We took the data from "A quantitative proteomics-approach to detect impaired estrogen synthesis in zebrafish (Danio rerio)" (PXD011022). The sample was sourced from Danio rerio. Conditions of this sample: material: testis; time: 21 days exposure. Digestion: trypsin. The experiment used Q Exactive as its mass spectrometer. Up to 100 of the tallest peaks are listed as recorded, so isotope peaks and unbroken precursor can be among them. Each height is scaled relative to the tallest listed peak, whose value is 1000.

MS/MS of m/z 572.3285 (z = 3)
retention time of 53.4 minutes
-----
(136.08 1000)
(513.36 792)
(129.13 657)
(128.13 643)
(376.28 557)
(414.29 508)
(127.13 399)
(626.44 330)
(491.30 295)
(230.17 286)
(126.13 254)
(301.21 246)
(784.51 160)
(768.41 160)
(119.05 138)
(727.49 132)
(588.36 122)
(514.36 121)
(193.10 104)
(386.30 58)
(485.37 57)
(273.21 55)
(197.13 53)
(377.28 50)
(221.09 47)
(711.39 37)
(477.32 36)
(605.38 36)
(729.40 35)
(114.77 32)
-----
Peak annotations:
mz,ion
126.13,reporter ion
127.13,reporter ion
128.13,reporter ion
129.13,reporter ion
136.08,Imm-Y
193.10,internal GY-CO
221.09,internal GY
230.17,intact tag
273.21,a1
301.21,b1
376.28,y1
377.28,y1 iso1
386.30,a2
414.29,b2
485.37,a3
491.30,y2
513.36,b3
514.36,b3 iso1
626.44,b4
711.39,y4
727.49,b5
768.41,y5
784.51,b6
Best candidate: [TMT6plex]-ALVLTGYGGYDK[TMT6plex] (0.99)
Modifications: a TMT 6/10/11-plex tag on the N-terminus and a TMT 6/10/11-plex tag on K12
Chemical formula: C74[13C]8H129N15[15N]2O22
Theoretical neutral mass: 1713.9707 Da
Error: -4.1 ppm
Matched intensity: 94%
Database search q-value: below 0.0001
Source protein: Synaptic vesicle membrane protein VAT-1 homolog (vat1, Q8JFV8)
Position in protein: 73-84